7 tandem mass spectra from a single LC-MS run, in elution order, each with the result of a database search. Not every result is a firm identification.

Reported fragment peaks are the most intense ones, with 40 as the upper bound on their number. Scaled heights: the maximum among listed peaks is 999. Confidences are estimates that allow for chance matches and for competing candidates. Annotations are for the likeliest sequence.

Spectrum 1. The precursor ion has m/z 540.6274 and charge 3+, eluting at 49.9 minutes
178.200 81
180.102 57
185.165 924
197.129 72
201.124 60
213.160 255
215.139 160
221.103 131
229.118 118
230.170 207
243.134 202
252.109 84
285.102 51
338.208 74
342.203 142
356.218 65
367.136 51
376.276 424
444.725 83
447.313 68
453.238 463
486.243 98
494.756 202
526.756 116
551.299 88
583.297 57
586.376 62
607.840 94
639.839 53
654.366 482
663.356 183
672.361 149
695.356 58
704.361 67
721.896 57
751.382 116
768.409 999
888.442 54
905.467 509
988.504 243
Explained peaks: y1 +K[TMT6plex] 376.28, y3 +DY 654.37, y4 +N 768.41, y5 +H 905.47, y5^2 453.24, y6^2 +M[Oxidation] 526.76, y7^2 +L 583.30, y8^2 +L 639.84, y9^2 +E 704.36, b2 +LV 213.16, b3 +E 342.20, y4-17 751.38, y5-17 888.44, y5-17^2 444.73, y6-64 988.50, y6-64^2 494.76, y7-64^2 551.30, y8-64^2 607.84, y9-64^2 672.36, y9-18^2 695.36, a2 185.17, internal-VE-28 201.12, internal-EL-28 215.14, internal-VE 229.12, internal-EL 243.13, internal-HN 252.11, internal-M[Oxidation]H 285.10, internal-ELL-18 338.21, internal-ELL 356.22, internal-HND 367.14, tag ion 230.17
Suggested sequence: LVELLM[Oxidation]HNDYK[TMT6plex]
Conf.: near certain, 99%

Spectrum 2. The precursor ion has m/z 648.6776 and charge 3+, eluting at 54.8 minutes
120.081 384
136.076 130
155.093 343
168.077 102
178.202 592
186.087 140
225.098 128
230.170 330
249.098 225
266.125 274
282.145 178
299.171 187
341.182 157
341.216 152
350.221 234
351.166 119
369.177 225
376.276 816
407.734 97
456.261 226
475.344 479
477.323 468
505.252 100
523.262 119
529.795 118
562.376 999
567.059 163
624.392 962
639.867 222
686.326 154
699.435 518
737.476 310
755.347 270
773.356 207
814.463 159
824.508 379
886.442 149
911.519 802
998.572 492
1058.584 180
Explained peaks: y1 +K[TMT6plex] 376.28, y2 +V 475.34, y3 +S 562.38, y4 +H 699.44, y4^2 350.22, y5 +D 814.46, y5^2 407.73, y6 +P 911.52, y6^2 456.26, y7 +F 1058.58, y7^2 529.80, b2 +HQ 266.13, b5 +GSL 523.26, b6 +Y 686.33, b7 +S 773.36, b8 +L 886.44, y4-18^2 341.22, b2-17 249.10, b5-18 505.25, b7-18 755.35, internal-QG 186.09, internal-HS 225.10, imm(F) 120.08, imm(Y) 136.08, tag ion 230.17
Suggested sequence: HQGSLYSLFPDHSVK[TMT6plex]
Conf.: near certain, 99%

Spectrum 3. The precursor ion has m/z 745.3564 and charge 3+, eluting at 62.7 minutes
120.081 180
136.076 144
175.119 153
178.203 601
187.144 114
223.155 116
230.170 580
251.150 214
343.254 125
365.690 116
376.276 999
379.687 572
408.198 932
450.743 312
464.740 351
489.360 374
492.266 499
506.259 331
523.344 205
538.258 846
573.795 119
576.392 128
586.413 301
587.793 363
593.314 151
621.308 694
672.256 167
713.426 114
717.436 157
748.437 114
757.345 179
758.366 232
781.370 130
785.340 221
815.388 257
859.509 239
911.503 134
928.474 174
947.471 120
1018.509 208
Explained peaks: b2 +[TMT6plex]-FD 492.27, b3 +E 621.31, b4 +H 758.37, b4^2 379.69, b5 +G 815.39, b5^2 408.20, b6 +I 928.47, b6^2 464.74, b7^2 +M[Oxidation] 538.26, b8^2 +V 587.79, b12^2 781.37, a3 593.31, internal-HI-28 223.16, internal-HI 251.15, imm(F) 120.08, imm(Y) 136.08, tag ion 230.17
Suggested sequence: [TMT6plex]-FDEHGIM[Oxidation]VLGC[Carbamidomethyl]GPYHIGS
Conf.: very likely, 85%

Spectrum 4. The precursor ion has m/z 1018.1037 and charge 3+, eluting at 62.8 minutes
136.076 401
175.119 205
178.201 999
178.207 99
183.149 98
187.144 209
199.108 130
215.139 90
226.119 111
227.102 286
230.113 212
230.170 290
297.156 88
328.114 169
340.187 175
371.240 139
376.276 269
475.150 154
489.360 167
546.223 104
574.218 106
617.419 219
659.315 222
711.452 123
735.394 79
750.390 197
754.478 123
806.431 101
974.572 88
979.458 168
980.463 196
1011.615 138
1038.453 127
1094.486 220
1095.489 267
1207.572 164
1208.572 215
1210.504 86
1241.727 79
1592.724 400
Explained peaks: y1 +R 175.12, y6 750.39, y8 +ND 979.46, y9 +D 1094.49, y10 +L 1207.57, b2 +TL 215.14, a2 187.14, internal-DPD 328.11, internal-PDDM[Oxidation] 475.15, internal-PDDM[Oxidation]V 574.22, imm(Y) 136.08, y8 13C 980.46, y9 13C 1095.49, y10 13C 1208.57
Suggested sequence: TLDPDDM[Oxidation]VYC[Carbamidomethyl]GVYDNALDNDNYNLAR
Conf.: toss-up, 60%

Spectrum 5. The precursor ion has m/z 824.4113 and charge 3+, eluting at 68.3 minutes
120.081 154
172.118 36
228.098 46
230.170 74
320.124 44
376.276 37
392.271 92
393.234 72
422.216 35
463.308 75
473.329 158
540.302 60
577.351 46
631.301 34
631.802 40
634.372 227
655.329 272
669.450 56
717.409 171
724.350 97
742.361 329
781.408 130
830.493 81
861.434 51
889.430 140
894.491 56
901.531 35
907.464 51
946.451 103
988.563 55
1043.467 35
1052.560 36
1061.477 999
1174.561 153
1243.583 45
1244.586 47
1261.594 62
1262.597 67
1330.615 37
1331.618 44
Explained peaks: y1 +K[TMT6plex] 376.28, y5 781.41, y6 +I 894.49, y8 +SA 1052.56, b1 +[TMT6plex]-Y 393.23, b2 +F 540.30, b3 +D 655.33, b4 +S 742.36, b5 +F 889.43, b6 +G 946.45, b7 +D 1061.48, b8 +L 1174.56, b9 +S 1261.59, b4-18 724.35, b7-18 1043.47, b9-18 1243.58, b10-18 1330.62, a5 861.43, internal-FGD 320.12, imm(F) 120.08, tag ion 230.17, b9-18 13C 1244.59, b9 13C 1262.60, b10-18 13C 1331.62
Suggested sequence: [TMT6plex]-YFDSFGDLSSASAIM[Dioxidation]GNAK[TMT6plex]
Conf.: very likely, 85%

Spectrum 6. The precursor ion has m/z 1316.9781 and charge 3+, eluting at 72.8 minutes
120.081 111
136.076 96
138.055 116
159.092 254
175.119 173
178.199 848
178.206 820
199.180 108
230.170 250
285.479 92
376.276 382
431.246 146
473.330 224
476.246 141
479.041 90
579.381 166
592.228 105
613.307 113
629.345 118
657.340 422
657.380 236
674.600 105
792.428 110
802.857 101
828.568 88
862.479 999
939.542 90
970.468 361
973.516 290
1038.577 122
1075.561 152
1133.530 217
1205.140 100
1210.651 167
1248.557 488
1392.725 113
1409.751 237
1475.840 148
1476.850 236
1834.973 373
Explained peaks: y1 +R 175.12, y4 +SVD 476.25, y5 +H 613.31, y11 1210.65, y13 +AQ 1409.75, y18 1834.97, b2 +[TMT6plex]-SN 431.25, b4 +PE 657.34, b7 +PTD 970.47, b8 +Y 1133.53, b9 +D 1248.56, y13-17 1392.73, y24-18^2 1205.14, a4 629.35, internal-PTDYD 592.23, imm(F) 120.08, imm(Y) 136.08, imm(W) 159.09, tag ion 230.17
Suggested sequence: [TMT6plex]-SNPEPTDYDWSTTSGVFPASAVAQGSQLLVHSVDR isolated at M+1
Conf.: very likely, 90%

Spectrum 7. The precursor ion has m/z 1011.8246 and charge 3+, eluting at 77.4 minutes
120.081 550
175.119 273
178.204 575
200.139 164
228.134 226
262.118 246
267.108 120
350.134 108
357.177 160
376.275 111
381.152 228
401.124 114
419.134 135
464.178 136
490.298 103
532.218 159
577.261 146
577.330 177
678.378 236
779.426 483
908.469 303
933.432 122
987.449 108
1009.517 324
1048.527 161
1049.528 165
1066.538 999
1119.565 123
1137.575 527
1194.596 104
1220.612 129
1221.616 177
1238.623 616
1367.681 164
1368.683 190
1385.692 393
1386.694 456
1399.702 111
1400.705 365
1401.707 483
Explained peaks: y1 +R 175.12, y4 +TTL 490.30, y5 +S 577.33, y6 +T 678.38, y7 +T 779.43, y8 +E 908.47, y9 +T 1009.52, y10 +G 1066.54, y11 +A 1137.58, y12 +T 1238.62, y13 +F 1385.69, b3 +SDF 350.13, b4 +N 464.18, b5 +L 577.26, b8 +ENL 933.43, y10-18 1048.53, y11-18 1119.57, y12-18 1220.61, y13-18 1367.68, b9-17 987.45, internal-NL-28 200.14, internal-NL 228.13, internal-FN 262.12, internal-NLE 357.18, internal-C[Carbamidomethyl]GSN 419.13, imm(F) 120.08, y10-18 13C 1049.53, y12-18 13C 1221.62, y13-18 13C 1368.68, y13 13C 1386.69
Suggested sequence: SDFNLENLAIC[Carbamidomethyl]GSNLFTAGTETTSTTLR
Conf.: near certain, 99%

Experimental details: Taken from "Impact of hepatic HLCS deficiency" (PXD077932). Organism: Mus musculus. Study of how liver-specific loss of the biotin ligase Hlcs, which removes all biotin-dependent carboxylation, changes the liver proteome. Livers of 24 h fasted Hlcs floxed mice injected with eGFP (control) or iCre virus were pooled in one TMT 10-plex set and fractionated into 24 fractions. Recorded for this sample: run type: fraction series; material: liver; genotype: Hlcs floxed; time: 24 h fasted; tmt mix: eGFP-injected control and iCre-injected Hlcs liver knockout; fraction: 3. Protein cleavage by trypsin. Data were collected with HCD fragmentation on Orbitrap Fusion Lumos.